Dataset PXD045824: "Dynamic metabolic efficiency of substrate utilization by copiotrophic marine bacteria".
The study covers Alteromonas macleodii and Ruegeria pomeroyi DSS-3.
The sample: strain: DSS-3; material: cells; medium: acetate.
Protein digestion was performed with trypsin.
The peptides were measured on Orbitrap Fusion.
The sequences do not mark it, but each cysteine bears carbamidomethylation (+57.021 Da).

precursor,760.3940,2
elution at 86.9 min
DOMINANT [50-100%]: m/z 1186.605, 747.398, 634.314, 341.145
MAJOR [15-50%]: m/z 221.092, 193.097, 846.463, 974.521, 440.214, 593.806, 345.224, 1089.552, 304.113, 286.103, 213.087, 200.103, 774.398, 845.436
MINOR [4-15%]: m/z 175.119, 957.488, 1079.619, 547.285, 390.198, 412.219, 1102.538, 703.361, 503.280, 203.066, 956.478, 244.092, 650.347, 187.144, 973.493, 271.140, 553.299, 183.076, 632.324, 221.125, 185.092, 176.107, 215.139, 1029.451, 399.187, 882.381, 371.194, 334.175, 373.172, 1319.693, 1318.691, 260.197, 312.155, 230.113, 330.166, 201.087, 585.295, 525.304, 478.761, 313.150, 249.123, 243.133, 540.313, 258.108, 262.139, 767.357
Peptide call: GYLPDQVISSDAVR
Est. probability: 99%
Modified residues: none
Chemical formula: C66H106N18O23
Mass error: +3.7 ppm
Cleavages seen: 10 of 13
Source protein: Phosphoglycerate mutase family protein (SPO0523, Q5LW20)
Residues: 46-59
Neutral mass: 1518.773 Da
Order not shown by the fragments: G1-Y2, S10-D11, A12-V13
Assignments: 175.119: y1 | 345.224: y3 | 547.285: y5 | 634.314: y6 | 747.398: y7 | 846.463: y8 | 974.521: y9 | 1089.552: y10 | 1186.605: y11 | 593.806: y11++ | 650.347: y12++ | 221.092: b2 | 334.175: b3 | 973.493: b9 | 478.761: y9-H2O++ | 585.295: y11-NH3++ | 956.478: b9-NH3 | 193.097: a2 | 185.092: internal-PD-CO | 213.087: internal-PD | 244.092: internal-DQ | 341.145: internal-PDQ | 373.172: internal-SDAV | 440.214: internal-PDQV | 553.299: internal-PDQVI
Looks chimeric with: SDTLEQAAAELNEK, 2+, precursor 759.87. Ions: 203.066: b2 | 304.113: b3 | 390.198: y3 | 503.280: y4 | 632.324: y5 | 703.361: y6 | 774.398: y7 | 845.436: y8 | 1102.538: y10